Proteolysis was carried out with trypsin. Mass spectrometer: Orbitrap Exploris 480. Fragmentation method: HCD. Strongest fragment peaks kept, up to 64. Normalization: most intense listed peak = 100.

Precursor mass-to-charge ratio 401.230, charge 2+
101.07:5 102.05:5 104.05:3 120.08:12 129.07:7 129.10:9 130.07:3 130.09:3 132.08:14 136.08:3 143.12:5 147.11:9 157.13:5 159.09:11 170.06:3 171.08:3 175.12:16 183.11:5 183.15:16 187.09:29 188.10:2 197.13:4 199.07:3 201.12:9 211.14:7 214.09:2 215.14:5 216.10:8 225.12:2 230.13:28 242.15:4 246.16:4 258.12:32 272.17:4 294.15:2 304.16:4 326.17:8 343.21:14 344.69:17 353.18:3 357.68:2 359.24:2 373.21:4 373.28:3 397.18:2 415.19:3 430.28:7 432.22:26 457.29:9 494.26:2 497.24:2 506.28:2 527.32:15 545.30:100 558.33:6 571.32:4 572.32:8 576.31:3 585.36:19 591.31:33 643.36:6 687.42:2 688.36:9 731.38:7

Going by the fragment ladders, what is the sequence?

Neutral mass 800.445 Da (precursor m/z 401.230, 2+).

Reading from the C-terminal end, the y series starts at water plus a proton (19.018):
y1 147.11: +128.09 = K
y2 294.15: +147.04 = M(+15.99)
y4 494.26: +200.11 = possibly L/I + S, or T + V
y5 591.31: +97.05 = P
y6 688.36: +97.05 = P
From the last y ion to the intact peptide (MH+): 113.09 = L/I

Putting the steps together: LPP[gap 200.11]M(+15.99)K. This is not a full sequence. Leu and Ile weigh the same, so both are written L.

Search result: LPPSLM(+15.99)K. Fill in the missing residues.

200.11 Da is SL, whose residues add up to 200.116.
The whole peptide comes to 800.447 Da, against 800.445 measured.

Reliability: 99%
Marked peaks:
104.05,imm M
129.10,y1-H2O
130.09,y1-NH3
147.11,y1
183.15,a2
211.14,b2
294.15,y2
344.69,y6++
494.26,y4
527.32,y5-CH4SO
591.31,y5
688.36,y6